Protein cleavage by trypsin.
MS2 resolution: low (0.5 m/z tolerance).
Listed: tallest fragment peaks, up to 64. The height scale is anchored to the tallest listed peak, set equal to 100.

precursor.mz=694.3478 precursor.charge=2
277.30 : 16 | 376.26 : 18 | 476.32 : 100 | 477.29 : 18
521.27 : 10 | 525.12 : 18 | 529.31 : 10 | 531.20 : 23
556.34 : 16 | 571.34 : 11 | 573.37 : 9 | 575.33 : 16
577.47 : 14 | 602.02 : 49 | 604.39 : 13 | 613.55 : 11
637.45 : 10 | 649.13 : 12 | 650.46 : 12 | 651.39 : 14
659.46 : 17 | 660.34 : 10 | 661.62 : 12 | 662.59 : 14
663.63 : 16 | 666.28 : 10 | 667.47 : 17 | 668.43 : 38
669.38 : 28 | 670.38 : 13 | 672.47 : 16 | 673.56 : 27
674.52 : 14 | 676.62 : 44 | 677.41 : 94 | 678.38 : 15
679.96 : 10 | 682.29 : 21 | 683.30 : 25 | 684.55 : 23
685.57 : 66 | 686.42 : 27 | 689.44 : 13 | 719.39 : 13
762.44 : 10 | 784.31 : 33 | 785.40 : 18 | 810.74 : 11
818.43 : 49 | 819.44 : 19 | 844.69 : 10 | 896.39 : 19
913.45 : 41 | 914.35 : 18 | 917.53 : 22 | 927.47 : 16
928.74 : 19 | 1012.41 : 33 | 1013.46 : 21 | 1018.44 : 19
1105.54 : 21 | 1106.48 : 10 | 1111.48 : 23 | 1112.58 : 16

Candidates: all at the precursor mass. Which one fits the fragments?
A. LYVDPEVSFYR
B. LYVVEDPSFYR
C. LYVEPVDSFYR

Best fit: B

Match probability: 99%
Explained peaks: 784.31 -> y6+, 913.45 -> y7+, 1012.41 -> y8+, 1111.48 -> y9+, 556.34 -> y9++, 376.26 -> b3+, 604.39 -> b5+, 719.39 -> b6+, 685.57 -> p-H2O++, 785.40 -> y6+ 13C, 914.35 -> y7+ 13C, 1013.46 -> y8+ 13C, 1112.58 -> y9+ 13C